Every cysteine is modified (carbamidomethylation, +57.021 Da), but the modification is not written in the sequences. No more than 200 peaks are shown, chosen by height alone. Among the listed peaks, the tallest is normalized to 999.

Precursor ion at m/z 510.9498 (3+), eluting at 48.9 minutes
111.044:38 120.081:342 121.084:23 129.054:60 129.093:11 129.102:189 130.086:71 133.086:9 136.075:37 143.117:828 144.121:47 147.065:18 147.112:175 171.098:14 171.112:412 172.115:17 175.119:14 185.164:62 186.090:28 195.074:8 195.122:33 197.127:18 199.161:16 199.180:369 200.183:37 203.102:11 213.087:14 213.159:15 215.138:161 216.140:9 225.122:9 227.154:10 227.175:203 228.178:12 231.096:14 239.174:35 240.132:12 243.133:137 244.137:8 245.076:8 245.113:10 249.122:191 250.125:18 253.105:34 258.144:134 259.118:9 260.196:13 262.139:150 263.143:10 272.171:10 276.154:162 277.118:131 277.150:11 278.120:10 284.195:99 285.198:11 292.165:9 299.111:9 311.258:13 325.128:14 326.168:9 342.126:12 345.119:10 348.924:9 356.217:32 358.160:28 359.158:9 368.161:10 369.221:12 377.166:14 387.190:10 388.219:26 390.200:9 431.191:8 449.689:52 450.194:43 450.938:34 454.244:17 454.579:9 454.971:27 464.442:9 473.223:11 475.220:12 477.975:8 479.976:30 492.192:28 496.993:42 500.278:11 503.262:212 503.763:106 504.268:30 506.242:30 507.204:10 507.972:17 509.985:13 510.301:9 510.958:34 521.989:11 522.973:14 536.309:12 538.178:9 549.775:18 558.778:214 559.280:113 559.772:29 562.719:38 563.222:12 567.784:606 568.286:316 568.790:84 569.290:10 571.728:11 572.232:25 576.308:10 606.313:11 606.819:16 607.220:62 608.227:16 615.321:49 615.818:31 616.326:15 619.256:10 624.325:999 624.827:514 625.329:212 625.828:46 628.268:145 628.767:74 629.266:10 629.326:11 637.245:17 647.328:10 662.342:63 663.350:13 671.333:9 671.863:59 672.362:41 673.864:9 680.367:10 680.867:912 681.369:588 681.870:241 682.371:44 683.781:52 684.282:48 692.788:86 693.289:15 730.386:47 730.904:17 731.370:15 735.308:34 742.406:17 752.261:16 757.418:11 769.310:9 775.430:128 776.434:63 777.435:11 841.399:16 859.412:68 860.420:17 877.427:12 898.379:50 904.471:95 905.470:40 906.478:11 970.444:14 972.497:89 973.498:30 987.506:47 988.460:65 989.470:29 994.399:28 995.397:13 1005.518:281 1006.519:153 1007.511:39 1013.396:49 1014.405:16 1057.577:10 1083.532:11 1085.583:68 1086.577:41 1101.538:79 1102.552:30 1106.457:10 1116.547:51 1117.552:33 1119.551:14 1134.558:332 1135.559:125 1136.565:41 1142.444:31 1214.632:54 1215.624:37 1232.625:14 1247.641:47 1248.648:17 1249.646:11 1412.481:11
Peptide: AVILETELRTEEK
Match probability: 99%
Alternative assignments: -
Modified residues: none; Elemental formula: C66H115N17O24; Matched intensity: 73%; Cleavages seen: 11 of 12; Protein match: Glucocorticoid modulatory element-binding protein 1 (GMEB1, Q9Y692); Taxon: Homo sapiens; Residues whose order the peaks leave open: A1-V2
Fragment ions:
- y1-H2O, 129.102
- y1-NH3, 130.086
- a2, 143.117
- a2 isotope, 144.121
- y1, 147.112
- b2, 171.112
- b2 isotope, 172.115
- int. VI-CO, 185.164
- int. IL-CO, 199.180
- int. IL-CO isotope, 200.183
- y3^2, 203.102
- int. ET-H2O, 213.087
- int. VI, 213.159
- int. LE-CO, 215.138
- int. LE-CO isotope, 216.140
- int. LE-H2O, 225.122
- int. IL, 227.175
- int. IL isotope, 228.178
- int. ET, 231.096
- int. LE, 243.133
- int. LE isotope, 244.137
- y4-NH3^2, 245.113
- y2-H2O, 258.144
- y2, 276.154
- b3, 284.195
- b3 isotope, 285.198
- int. ILE, 356.217
- y3-H2O, 387.190
- y6^2, 388.219
- y11^3, 454.244
- y11^3 isotope, 454.579
- int. LETE, 473.223
- int. TELR, 500.278
- y8^2, 503.262
- y8^2 isotope, 503.763
- y8^2 2nd isotope, 504.268
- y4, 506.242
- y9-H2O^2, 558.778
- y9-H2O^2 isotope, 559.280
- y9^2, 567.784
- y9^2 isotope, 568.286
- y9^2 2nd isotope, 568.790
- y9^2 3rd isotope, 569.290
- y10-H2O^2, 615.321
- y10-H2O^2 isotope, 615.818
- y10^2, 624.325
- y10^2 isotope, 624.827
- y10^2 2nd isotope, 625.329
- y10^2 3rd isotope, 625.828
- y5, 662.342
- y5 isotope, 663.350
- y11-H2O^2, 671.863
- y11-H2O^2 isotope, 672.362
- y11^2, 680.867
- y11^2 isotope, 681.369
- y11^2 2nd isotope, 681.870
- y11^2 3rd isotope, 682.371
- y6-H2O, 757.418
- y6, 775.430
- y6 isotope, 776.434
- y6 2nd isotope, 777.435
- y7, 904.471
- y7 isotope, 905.470
- y7 2nd isotope, 906.478
- y8-H2O, 987.506
- y8, 1005.518
- y8 isotope, 1006.519
- y9-H2O, 1116.547
- y9-H2O isotope, 1117.552
- y9, 1134.558
- y9 isotope, 1135.559
- y9 2nd isotope, 1136.565
- y10, 1247.641
- y10 isotope, 1248.648
- y10 2nd isotope, 1249.646

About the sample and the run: Source organism: Homo sapiens. Proteolysis: trypsin. For these spectra the fragmentation method was HCD.